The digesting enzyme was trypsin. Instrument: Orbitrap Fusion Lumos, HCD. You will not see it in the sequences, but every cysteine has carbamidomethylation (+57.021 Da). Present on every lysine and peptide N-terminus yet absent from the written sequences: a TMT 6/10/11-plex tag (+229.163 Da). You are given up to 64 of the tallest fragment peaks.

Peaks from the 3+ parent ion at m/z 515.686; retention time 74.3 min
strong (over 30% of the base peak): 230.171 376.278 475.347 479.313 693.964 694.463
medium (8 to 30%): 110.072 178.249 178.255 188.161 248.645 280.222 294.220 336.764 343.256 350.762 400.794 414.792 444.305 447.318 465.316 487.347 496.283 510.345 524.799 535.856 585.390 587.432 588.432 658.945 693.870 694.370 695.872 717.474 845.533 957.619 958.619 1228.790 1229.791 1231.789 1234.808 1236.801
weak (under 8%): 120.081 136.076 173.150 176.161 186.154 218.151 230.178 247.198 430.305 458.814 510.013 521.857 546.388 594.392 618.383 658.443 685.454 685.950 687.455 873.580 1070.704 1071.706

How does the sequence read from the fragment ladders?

Precursor m/z = 515.686, charge = 3+, neutral mass = 1544.036 Da.

y ions read from the C-terminal end; the starting point is water plus a proton (19.018):
y1 376.278: +357.260 = K(+229.16)
y2 475.347: +99.069 = V
y3 588.432: +113.085 = L/I
y4 717.474: +129.042 = E
y5 845.533: +128.059 = Q
y6 958.619: +113.086 = L/I
Delta (MH+ - last y): 586.42 = K(+229.16) with the terminal +229.16

b series, N-terminal residue first, counted from a proton (1.007):
b1 587.432: +586.425 = K(+229.16) with the terminal +229.16
b 957.619: +370.187 = an unassigned stretch
b 1070.704: +113.085 = L/I
Delta (MH+ - H2O - last b): 456.33 = tentatively K(+229.16) + V, order unknown

Answer: the peptide is KIQEIVK, with calculated mass 1544.027 Da. The steps do not tell L from I, so the letters chosen there are not shown by the ladders.

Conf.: 0.99
Assigned peaks: cleaved tag (230.171), b1(2+) (294.220), b2(2+) (350.762), y1 (376.278), b3(2+) (414.792), y2 (475.347), b4(2+) (479.313), parent-NH3(3+) (510.013), parent-NH3(3+) isotope (510.345), b5(2+) (535.856), b6(2+) (585.390), b1 (587.432), y3 (588.432), y4 (717.474), y5 (845.533), b4 (957.619), y6 (958.619), b5 (1070.704), b5 isotope (1071.706)